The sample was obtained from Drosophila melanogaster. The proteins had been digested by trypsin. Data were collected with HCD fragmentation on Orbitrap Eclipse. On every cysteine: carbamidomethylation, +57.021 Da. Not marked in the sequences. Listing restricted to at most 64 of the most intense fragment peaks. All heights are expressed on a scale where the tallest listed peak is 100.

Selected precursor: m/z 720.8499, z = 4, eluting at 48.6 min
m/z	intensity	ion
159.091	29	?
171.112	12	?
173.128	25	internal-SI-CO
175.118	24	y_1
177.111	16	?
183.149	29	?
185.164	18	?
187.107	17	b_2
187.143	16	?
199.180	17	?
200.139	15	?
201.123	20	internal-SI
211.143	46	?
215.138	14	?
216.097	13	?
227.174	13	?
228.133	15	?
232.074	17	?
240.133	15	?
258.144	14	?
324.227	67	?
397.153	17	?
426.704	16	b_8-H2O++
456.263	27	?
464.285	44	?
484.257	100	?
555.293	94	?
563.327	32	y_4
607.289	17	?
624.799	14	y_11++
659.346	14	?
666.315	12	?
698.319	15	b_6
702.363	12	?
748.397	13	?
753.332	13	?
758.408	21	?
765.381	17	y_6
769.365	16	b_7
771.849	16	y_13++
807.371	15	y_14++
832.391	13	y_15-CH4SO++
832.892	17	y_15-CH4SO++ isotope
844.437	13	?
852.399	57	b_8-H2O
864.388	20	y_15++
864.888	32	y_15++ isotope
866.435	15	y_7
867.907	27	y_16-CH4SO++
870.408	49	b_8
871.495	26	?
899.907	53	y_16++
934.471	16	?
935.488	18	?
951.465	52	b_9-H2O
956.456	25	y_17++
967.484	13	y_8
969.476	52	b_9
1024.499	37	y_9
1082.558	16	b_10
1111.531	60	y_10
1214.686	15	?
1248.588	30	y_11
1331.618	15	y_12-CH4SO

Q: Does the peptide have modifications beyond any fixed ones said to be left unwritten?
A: Yes, as follows: oxidation on M15.

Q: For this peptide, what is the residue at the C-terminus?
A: Arginine, written R.

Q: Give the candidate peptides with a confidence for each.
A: VSICHTATVIANAFM(ox)HSGTTSDQFLR 99%

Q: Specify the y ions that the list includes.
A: y1, y4, y6, y7, y8, y9, y10, y11, y13, y14, y15, y16 and y17.

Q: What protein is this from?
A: 26S proteasome non-ATPase regulatory subunit 1 (Rpn2, Q9V3P6), residues 377 to 402.